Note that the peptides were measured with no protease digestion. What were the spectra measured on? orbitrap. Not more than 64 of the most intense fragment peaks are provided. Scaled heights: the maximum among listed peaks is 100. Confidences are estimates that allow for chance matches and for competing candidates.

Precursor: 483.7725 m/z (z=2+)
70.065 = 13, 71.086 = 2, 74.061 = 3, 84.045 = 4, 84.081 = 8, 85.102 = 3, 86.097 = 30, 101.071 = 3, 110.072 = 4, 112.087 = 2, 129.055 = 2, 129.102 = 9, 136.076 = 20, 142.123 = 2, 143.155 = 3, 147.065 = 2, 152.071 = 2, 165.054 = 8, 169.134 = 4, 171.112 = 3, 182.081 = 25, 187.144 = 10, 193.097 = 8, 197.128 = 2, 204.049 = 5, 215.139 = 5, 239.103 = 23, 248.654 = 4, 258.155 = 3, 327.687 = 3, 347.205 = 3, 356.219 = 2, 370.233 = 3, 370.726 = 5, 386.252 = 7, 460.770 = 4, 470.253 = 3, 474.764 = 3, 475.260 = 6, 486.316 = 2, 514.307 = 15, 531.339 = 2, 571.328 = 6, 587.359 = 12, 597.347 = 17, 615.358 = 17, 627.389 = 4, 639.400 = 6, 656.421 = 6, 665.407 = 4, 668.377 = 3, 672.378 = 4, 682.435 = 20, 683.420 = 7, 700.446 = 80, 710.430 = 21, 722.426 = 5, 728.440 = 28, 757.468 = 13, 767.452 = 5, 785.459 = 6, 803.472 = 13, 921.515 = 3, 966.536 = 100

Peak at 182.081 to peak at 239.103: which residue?
The interval measures 57.022 and matches glycine (G), residue mass 57.021.

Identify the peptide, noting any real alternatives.
  RTKQTLGY | very strong, 99%

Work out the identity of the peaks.
966.536	p
700.446	a6
86.097	Imm-L/I
728.440	b6
182.081	y1
239.103	y2
710.430	b6-18
136.076	Imm-Y
615.358	b5
597.347	b5-18
514.307	b4
757.468	a7
587.359	a5
84.081	Imm-K-17
386.252	b3
475.260	p-17^2
785.459	b7
767.452	b7-18
84.045	Imm-Q-17
248.654	b4-18^2
474.764	p-18^2
101.071	Imm-Q
258.155	b2
74.061	Imm-T
486.316	a4
112.087	Imm-R-17